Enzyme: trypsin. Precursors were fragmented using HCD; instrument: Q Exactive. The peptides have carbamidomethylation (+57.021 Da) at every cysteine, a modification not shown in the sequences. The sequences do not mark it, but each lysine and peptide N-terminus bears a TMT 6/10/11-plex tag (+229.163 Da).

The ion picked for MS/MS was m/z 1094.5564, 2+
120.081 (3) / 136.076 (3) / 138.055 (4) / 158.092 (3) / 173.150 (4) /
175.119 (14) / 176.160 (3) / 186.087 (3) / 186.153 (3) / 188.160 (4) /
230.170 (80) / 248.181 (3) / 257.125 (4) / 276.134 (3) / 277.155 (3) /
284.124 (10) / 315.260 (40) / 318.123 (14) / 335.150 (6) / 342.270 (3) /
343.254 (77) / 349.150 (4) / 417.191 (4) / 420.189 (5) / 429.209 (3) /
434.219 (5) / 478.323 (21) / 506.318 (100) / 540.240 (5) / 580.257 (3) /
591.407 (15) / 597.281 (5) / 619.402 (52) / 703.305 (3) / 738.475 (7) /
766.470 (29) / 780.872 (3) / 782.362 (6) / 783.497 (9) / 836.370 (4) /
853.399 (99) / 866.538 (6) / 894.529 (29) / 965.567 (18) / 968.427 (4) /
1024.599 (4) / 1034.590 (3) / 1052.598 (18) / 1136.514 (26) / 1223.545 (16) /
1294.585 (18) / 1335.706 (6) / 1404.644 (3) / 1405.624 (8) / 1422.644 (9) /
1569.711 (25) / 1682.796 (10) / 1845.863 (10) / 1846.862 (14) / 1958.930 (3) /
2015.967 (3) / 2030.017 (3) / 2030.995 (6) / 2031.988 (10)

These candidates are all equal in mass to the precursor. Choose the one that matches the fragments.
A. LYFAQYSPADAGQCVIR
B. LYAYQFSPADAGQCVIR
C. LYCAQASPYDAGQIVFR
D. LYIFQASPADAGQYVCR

D, that is, LYIFQASPADAGQYVCR.

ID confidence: 99%
Ions assigned: 120.081 imm(F); 136.076 imm(Y); 158.092 y1-17; 175.119 y1; 186.087 int GQ; 230.170 intact tag; 257.125 int AGQ; 276.134 int FQ; 277.155 int YI; 284.124 int PAD; 315.260 a1; 318.123 y2-17; 335.150 y2; 343.254 b1; 349.150 int GQY; 417.191 y3-17; 420.189 int AGQY; 434.219 y3; 478.323 a2; 506.318 b2; 540.240 int PADAGQ; 580.257 y4-17; 591.407 a3; 597.281 y4; 619.402 b3; 738.475 a4; 766.470 b4; 782.362 y6; 836.370 y7-17; 853.399 y7; 866.538 a5; 894.529 b5; 965.567 b6; 968.427 y8; 1024.599 a7; 1034.590 b7-18; 1052.598 b7; 1136.514 y10; 1223.545 y11; 1294.585 y12; 1335.706 b10; 1404.644 y13-18; 1405.624 y13-17; 1422.644 y13; 1569.711 y14; 1682.796 y15; 1845.863 y16; 1846.862 y16 isotope